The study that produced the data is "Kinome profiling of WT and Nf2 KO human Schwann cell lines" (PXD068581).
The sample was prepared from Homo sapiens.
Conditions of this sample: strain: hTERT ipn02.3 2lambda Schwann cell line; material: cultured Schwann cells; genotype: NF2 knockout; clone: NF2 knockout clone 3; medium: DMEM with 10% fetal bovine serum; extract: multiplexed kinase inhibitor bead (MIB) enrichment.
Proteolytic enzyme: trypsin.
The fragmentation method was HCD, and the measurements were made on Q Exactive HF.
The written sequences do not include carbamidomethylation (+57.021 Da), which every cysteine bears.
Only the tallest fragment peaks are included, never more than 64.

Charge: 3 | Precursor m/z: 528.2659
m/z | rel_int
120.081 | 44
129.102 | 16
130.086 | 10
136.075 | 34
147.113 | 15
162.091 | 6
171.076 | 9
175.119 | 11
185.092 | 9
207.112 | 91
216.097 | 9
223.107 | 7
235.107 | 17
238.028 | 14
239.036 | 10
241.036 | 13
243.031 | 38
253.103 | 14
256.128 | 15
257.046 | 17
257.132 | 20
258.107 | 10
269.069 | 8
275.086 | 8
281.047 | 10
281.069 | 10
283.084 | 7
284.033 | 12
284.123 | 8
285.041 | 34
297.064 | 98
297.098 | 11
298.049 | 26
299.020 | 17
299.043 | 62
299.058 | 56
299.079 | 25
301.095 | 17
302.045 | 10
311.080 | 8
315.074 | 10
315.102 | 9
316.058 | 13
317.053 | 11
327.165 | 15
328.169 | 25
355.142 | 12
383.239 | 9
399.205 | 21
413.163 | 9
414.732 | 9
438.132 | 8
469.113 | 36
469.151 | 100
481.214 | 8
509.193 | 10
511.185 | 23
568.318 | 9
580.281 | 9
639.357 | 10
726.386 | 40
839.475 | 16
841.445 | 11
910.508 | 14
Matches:
1) SFTSSYAISAANHVK | 99%
Molecular formula: C70H107N19O23
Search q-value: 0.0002
Source protein: cGMP-inhibited 3',5'-cyclic phosphodiesterase 3A (PDE3A, Q14432)
Taxon: Homo sapiens
Assigned peaks: imm(F) at 120.081 | y1-H2O at 129.102 | y1-NH3 at 130.086 | imm(Y) at 136.075 | y1 at 147.113 | a2 at 207.112 | b2 at 235.107 | y3 at 383.239 | y5 at 568.318 | y6 at 639.357 | y7 at 726.386 | y8 at 839.475 | y9 at 910.508